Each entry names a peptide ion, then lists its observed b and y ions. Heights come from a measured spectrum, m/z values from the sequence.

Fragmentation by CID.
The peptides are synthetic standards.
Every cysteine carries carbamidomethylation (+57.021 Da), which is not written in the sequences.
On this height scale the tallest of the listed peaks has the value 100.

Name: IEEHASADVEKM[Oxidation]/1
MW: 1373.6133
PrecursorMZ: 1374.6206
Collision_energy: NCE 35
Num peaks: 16
423.19 1 y3
509.24 6 b4
522.26 6 y4
580.27 22 b5
637.29 5 y5
667.30 9 b6
708.32 9 y6
738.34 21 b7
795.36 28 y7
853.37 100 b8
866.39 7 y8
952.44 76 b9
1003.45 17 y9
1081.48 84 b10
1132.49 10 y10
1209.57 65 b11

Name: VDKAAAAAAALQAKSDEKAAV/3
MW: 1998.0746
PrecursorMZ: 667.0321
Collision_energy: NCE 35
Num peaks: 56
189.12 1 y2
215.10 2 b2
243.14 1 b5++
260.16 1 y3
314.18 1 b7++
316.67 1 y6++
343.20 6 b3
349.70 1 b8++
360.18 1 y7++
385.21 4 b9++
388.26 3 y4
414.23 15 b4
420.73 5 b10++
424.23 2 y8++
459.75 3 y9++
477.27 4 b11++
485.27 9 b5
517.30 10 y5
523.78 4 y10++
541.30 4 b12++
556.31 11 b6
576.82 3 b13++
580.32 7 y11++
615.84 7 y12++
627.35 9 b7
632.33 3 y6
640.87 13 b14++
651.36 5 y13++
684.39 2 b15++
686.88 15 y14++
698.38 7 b8
719.36 10 y7
722.39 32 y15++
741.90 14 b16++
757.91 46 y16++
769.42 8 b9
793.43 86 y17++
806.42 11 b17++
828.95 100 y18++
840.46 15 b10
847.45 8 y8
870.47 17 b18++
893.00 10 y19++
905.99 6 b19++
918.49 7 y9
950.51 5 y20++
953.54 4 b11
1046.55 3 y10
1081.60 3 b12
1152.64 3 b13
1159.63 1 y11
1230.67 1 y12
1301.71 1 y13
1372.74 1 y14
1482.79 1 b16
1611.83 1 b17

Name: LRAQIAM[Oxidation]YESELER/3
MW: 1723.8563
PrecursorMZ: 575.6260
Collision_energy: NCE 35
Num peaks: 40
171.12 1 b3++
175.12 3 y1
235.15 1 b4++
270.19 3 b2
273.65 1 y4++
291.69 2 b5++
304.16 14 y2
317.16 3 y5++
327.21 10 b6++
341.23 1 b3
381.69 2 y6++
400.73 28 b7++
417.25 20 y3
463.22 18 y7++
469.29 18 b4
482.26 22 b8++
536.73 34 y8++
546.78 80 b9++
572.25 1 y9++
582.37 19 b5
590.29 14 b10++
628.79 5 y10++
633.32 100 y5
653.41 28 b6
654.82 19 b11++
692.82 1 y11++
711.36 18 b12++
728.34 4 y12++
762.36 37 y6
775.88 17 b13++
800.44 26 b7
806.39 1 y13++
925.43 42 y7
963.51 5 b8
1072.46 11 y8
1092.55 2 b9
1143.50 1 y9
1179.58 1 b10
1256.58 1 y10
1308.63 1 b11

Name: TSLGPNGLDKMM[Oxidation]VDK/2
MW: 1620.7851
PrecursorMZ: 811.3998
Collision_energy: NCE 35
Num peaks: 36
262.14 11 y2
302.17 1 b3
359.19 4 b4
361.21 24 y3
441.71 2 y7++
456.25 4 b5
492.26 1 b10++
498.25 7 y8++
508.24 19 y4
557.78 7 b11++
570.29 11 b6
583.78 12 y10++
627.31 5 b7
631.30 7 b12++
632.31 55 y11++
639.28 54 y5
660.82 69 y12++
680.83 13 b13++
717.36 100 y13++
738.35 41 b14++
740.39 10 b8
760.88 25 y14++
767.38 92 y6
855.42 27 b9
882.41 25 y7
983.52 10 b10
995.49 10 y8
1052.51 35 y9
1114.56 23 b11
1166.55 4 y10
1261.59 25 b12
1263.61 35 y11
1320.63 19 y12
1360.66 28 b13
1433.71 2 y13
1475.69 26 b14

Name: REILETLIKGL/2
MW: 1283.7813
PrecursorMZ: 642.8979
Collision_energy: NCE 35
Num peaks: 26
189.12 1 y2
272.20 1 y5++
286.15 1 b2
317.22 19 y3
321.18 1 b5++
371.71 2 b6++
387.24 1 y7++
399.24 2 b3
428.25 2 b7++
430.30 5 y4
484.79 3 b8++
500.33 1 y9++
512.32 6 b4
543.39 1 y5
548.84 1 b9++
564.85 1 y10++
577.35 27 b10++
742.41 8 b6
773.48 1 y7
855.49 35 b7
886.56 1 y8
968.58 100 b8
999.64 1 y9
1096.67 4 b9
1128.69 1 y10
1153.69 1 b10

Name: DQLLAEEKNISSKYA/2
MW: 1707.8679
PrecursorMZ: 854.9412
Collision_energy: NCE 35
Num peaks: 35
244.09 7 b2
253.12 3 y2
357.18 33 b3
381.21 7 y3
464.24 1 b8++
468.25 11 y4
470.26 12 b4
520.27 2 y9++
521.26 2 b9++
541.30 13 b5
555.28 25 y5
577.81 3 b10++
620.31 6 y11++
621.32 2 b11++
668.36 10 y6
670.34 13 b6
676.86 10 y12++
728.89 9 b13++
733.40 22 y13++
782.40 25 y7
797.43 71 y14++
799.38 23 b7
810.42 100 b14++
910.50 20 y8
927.48 4 b8
1039.54 22 y9
1041.52 13 b9
1154.61 47 b10
1168.58 24 y10
1239.62 34 y11
1241.64 28 b11
1328.67 17 b12
1352.71 12 y12
1456.76 7 b13
1465.79 4 y13

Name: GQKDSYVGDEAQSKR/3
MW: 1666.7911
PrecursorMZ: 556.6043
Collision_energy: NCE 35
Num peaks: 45
175.12 2 y1
186.09 4 b2
195.63 1 y3++
215.11 1 b4++
259.66 1 y4++
295.17 8 y5++
303.21 1 y2
314.18 1 b3
340.16 1 b6++
359.70 16 y6++
390.25 10 y3
417.21 5 y7++
418.20 1 b8++
429.21 4 b4
445.72 16 y8++
475.71 2 b9++
495.25 45 y9++
516.24 2 b5
518.30 14 y4
540.24 1 b10++
575.75 1 b11++
576.79 5 y10++
589.34 13 y5
620.30 16 y11++
639.78 1 b12++
677.82 100 y12++
679.30 12 b6
683.30 1 b13++
718.38 7 y6
741.86 99 y13++
747.35 2 b14++
778.37 6 b7
805.89 1 y14++
833.41 3 y7
835.39 2 b8
890.43 18 y8
950.42 6 b9
989.50 2 y9
1079.46 2 b10
1150.50 1 b11
1152.56 1 y10
1239.60 1 y11
1278.56 1 b12
1354.62 1 y12
1365.59 1 b13

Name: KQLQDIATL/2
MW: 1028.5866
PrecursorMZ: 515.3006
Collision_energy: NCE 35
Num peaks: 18
233.15 57 y2
257.16 3 b2
304.19 22 y3
307.17 1 b5++
363.71 3 b6++
370.24 10 b3
399.23 12 b7++
417.27 4 y4
449.75 90 b8++
498.30 22 b4
532.30 11 y5
613.33 12 b5
660.36 9 y6
726.41 58 b6
773.44 7 y7
797.45 100 b7
898.50 53 b8
901.50 1 y8

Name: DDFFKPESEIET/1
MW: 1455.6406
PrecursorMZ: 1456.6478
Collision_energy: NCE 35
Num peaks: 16
491.23 1 y4
525.20 11 b4
578.27 1 y5
653.29 7 b5
707.31 1 y6
750.35 6 b6
804.36 100 y7
879.39 21 b7
932.46 38 y8
966.42 8 b8
1079.53 14 y9
1095.46 35 b9
1208.55 58 b10
1226.59 99 y10
1337.59 87 b11
1341.62 60 y11

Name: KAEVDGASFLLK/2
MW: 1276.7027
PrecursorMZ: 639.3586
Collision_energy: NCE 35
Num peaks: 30
200.14 6 b2
260.20 15 y2
329.18 8 b3
339.71 1 y6++
368.22 1 y7++
373.28 8 y3
379.69 1 b8++
425.74 1 y8++
428.25 19 b4
453.22 1 b9++
475.27 1 y9++
509.76 2 b10++
520.35 8 y4
539.79 1 y10++
543.28 50 b5
566.31 3 b11++
575.31 1 y11++
600.30 3 b6
607.38 15 y5
671.34 7 b7
678.42 6 y6
735.44 94 y7
758.37 7 b8
850.47 86 y8
905.44 28 b9
949.54 59 y9
1018.52 56 b10
1078.58 66 y10
1131.60 55 b11
1149.61 100 y11

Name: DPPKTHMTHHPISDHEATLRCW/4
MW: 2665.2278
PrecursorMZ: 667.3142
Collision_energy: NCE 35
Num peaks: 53
205.10 1 y1
213.09 1 b2
226.12 1 b6+++
310.14 1 b3
349.17 1 b9+++
365.13 1 y2
368.18 1 y5++
404.19 1 b7++
438.23 1 b4
454.72 1 b8++
468.22 2 y7++
493.91 1 b13+++
495.57 2 y12+++
521.23 7 y3
523.25 1 b9++
532.25 1 b14+++
536.75 10 y8++
541.26 9 y13+++
577.94 7 b15+++
591.78 11 b10++
594.27 1 y9++
620.63 12 y15+++
620.95 12 b16+++
634.31 100 y4
637.78 5 y10++
644.63 14 b17+++
664.31 1 y16+++
676.34 1 b6
694.32 1 y11++
696.85 1 b12++
709.99 1 y17+++
735.36 15 y5
740.36 9 b13++
742.85 39 y12++
743.67 19 y18+++
786.37 5 y19+++
797.88 3 b14++
806.40 23 y6
807.38 9 b7
811.38 7 y13++
818.72 22 y20+++
821.39 2 b21+++
851.07 1 y21+++
866.40 4 b15++
908.43 1 b8
930.43 3 y15++
935.44 6 y7
966.44 1 b17++
1045.49 1 b9
1072.50 1 y8
1073.51 1 b19++
1182.55 1 b10
1187.53 1 y9

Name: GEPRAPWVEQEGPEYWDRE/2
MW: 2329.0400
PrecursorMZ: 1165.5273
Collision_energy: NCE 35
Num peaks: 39
419.19 2 y3
440.23 6 b4
511.26 5 b5
575.79 1 b10++
605.27 5 y4
608.32 4 b6
640.31 3 b11++
717.34 1 b13++
719.30 1 y11++
768.33 43 y5
794.39 3 b7
861.87 1 y13++
863.40 1 b15++
893.46 6 b8
897.37 2 y6
910.40 3 y14++
945.92 2 y15++
956.44 1 b16++
994.43 16 y7
1013.95 1 b17++
1022.51 31 b9
1023.97 21 y16++
1051.45 100 y8
1092.00 25 b18++
1137.02 1 y18++
1150.56 4 b10
1180.49 6 y9
1279.61 61 b11
1308.55 26 y10
1336.63 8 b12
1433.68 1 b13
1437.59 11 y11
1536.66 8 y12
1562.72 25 b14
1722.74 2 y13
1725.79 5 b15
1819.79 22 y14
1890.83 13 y15
1911.87 2 b16

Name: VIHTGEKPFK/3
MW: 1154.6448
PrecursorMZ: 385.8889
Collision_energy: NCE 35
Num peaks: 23
147.11 1 y1
196.12 1 y3++
213.16 7 b2
226.14 1 b4++
254.65 1 b5++
260.17 1 y4++
294.18 1 y2
319.17 1 b6++
350.22 2 b3
353.20 4 y6++
391.23 2 y3
403.72 5 y7++
431.74 1 b8++
451.27 1 b4
472.25 100 y8++
505.28 2 b9++
508.29 1 b5
528.80 21 y9++
637.33 2 b6
648.37 1 y5
705.39 1 y6
765.43 1 b7
806.44 1 y7

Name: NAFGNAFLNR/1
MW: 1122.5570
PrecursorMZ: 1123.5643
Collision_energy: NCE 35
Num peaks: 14
333.16 17 b3
390.18 57 b4
402.25 24 y3
504.22 5 b5
549.31 59 y4
575.26 57 b6
620.35 100 y5
722.33 62 b7
734.39 35 y6
791.42 83 y7
835.41 56 b8
938.48 65 y8
949.45 46 b9
1009.52 85 y9